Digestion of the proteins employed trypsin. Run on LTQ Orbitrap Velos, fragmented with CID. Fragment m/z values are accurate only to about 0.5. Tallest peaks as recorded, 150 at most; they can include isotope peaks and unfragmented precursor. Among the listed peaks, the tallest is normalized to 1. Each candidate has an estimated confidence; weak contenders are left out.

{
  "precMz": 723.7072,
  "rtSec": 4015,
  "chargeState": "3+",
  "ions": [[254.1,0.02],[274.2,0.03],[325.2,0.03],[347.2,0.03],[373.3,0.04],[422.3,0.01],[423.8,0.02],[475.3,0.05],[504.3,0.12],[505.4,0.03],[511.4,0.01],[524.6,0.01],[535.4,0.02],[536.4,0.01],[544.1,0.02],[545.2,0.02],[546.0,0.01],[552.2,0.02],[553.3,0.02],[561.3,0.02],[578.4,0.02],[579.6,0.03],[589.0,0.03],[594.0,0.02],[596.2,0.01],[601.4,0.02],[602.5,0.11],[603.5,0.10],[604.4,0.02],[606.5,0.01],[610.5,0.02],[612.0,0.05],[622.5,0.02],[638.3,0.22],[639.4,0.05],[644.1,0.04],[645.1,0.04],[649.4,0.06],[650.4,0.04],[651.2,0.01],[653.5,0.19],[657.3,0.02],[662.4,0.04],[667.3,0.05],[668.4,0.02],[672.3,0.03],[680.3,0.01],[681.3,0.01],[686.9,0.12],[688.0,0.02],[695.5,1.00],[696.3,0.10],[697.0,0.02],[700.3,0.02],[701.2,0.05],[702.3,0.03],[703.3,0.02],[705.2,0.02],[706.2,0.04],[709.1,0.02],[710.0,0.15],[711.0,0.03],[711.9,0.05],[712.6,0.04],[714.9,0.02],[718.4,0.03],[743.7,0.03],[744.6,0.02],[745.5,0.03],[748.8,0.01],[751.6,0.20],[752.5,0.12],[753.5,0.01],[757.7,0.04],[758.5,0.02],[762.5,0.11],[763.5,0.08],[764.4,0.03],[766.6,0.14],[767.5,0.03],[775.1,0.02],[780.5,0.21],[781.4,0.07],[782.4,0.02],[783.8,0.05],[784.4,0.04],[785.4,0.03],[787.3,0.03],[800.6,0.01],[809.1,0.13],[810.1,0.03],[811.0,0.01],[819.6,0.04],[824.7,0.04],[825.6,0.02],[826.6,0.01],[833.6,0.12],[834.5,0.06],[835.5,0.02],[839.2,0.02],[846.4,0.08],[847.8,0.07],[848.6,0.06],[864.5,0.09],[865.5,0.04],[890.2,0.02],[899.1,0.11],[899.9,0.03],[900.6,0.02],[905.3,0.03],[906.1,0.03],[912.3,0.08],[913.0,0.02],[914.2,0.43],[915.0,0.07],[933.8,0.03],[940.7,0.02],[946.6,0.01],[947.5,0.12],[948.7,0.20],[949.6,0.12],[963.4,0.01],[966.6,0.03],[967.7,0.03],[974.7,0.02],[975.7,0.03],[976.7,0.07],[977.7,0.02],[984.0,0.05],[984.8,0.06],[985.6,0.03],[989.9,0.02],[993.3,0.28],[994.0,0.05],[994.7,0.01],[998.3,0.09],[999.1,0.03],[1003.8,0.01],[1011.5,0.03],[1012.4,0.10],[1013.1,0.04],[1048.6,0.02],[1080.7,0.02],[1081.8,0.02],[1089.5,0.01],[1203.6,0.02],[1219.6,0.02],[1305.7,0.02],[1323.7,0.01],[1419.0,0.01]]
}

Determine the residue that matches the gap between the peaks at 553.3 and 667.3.
The interval measures 114.0 and matches asparagine (N), residue mass 114.0.

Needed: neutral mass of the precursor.
Using (m/z − 1.00728) × 3, the mass is 2168.100 Da.

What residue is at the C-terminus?
R (arginine).

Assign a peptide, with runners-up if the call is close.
{"AISAPINIWNDQQDVMVVR": "99%"}

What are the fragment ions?
274.2 -> y(2), 373.3 -> y(3), 504.3 -> y(4), 505.4 -> y(4) M+1, 553.3 -> b(6), 602.5 -> y(10)++, 649.4 -> b(7)-H2O, 653.5 -> b(12)-H2O++, 667.3 -> b(7), 668.4 -> b(7) M+1, 695.5 -> y(11)++, 718.4 -> y(6), 762.5 -> b(8)-H2O, 780.5 -> b(8), 781.4 -> b(8) M+1, 809.1 -> y(13)++, 833.6 -> b(15)++, 846.4 -> y(7), 899.1 -> b(16)++, 914.2 -> y(15)++, 948.7 -> b(17)++, 966.6 -> b(9), 974.7 -> y(8), 993.3 -> y(17)++, 998.3 -> b(18)++, 1203.6 -> y(10)

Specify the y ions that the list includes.
y2, y3, y4, y6, y7, y8, y10, y11, y13, y15 and y17.